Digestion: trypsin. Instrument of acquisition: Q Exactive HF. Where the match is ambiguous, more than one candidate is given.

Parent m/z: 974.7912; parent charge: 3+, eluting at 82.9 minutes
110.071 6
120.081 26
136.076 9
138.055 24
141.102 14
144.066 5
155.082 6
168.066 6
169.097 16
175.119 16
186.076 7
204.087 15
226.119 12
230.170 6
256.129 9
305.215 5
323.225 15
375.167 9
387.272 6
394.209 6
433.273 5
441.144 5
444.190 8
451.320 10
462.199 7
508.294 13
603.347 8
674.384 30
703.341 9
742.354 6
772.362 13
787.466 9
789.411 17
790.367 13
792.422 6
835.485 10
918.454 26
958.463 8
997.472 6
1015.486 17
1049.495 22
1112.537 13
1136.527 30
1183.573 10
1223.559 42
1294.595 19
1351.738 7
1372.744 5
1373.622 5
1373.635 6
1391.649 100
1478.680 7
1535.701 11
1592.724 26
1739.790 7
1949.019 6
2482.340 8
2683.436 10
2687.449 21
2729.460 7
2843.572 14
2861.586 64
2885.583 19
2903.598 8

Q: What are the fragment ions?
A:
175.119: y1 +R
387.272: y3 +VI
603.347: y5 +SE
674.384: y6 +A
789.411: y7 +D
918.454: y8 +E
1049.495: y9 +M
1136.527: y10 +S
1223.559: y11 +S
1294.595: y12 +A
1391.649: y13 +P
1478.680: y14 +S
1535.701: y15 +G
1592.724: y16 +G
1739.790: y17 +F
375.167: b3 +NPY
462.199: b4 +S
703.341: b7 +LGA
790.367: b8 +S
958.463: b10 +PA
1015.486: b11 +G
1112.537: b12 +P
1183.573: b13 +A
1373.635: y13-H2O
444.190: b4-H2O
772.362: b8-H2O
997.472: b11-H2O
141.102: PA-CO internal
155.082: GP internal
169.097: PA internal
226.119: PAG internal
256.129: ASP internal
394.209: PAGPA internal
120.081: immonium F
136.076: immonium Y

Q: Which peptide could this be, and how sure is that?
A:
1) NPYSLGASPAGPAFGGSPASSMEDASEVIR - very strong

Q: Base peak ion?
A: At m/z 1391.649 the ion is y13, which denotes the last 13 residues (PASSMEDASEVIR), charge 1+.

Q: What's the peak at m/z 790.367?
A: Ion: b8. m/z: 790.367. Corresponds to the first 8 residues (NPYSLGAS), charge 1+.

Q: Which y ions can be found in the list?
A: y1, y3, y5, y6, y7, y8, y9, y10, y11, y12, y13, y14, y15, y16 and y17.

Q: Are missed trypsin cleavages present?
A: None were missed.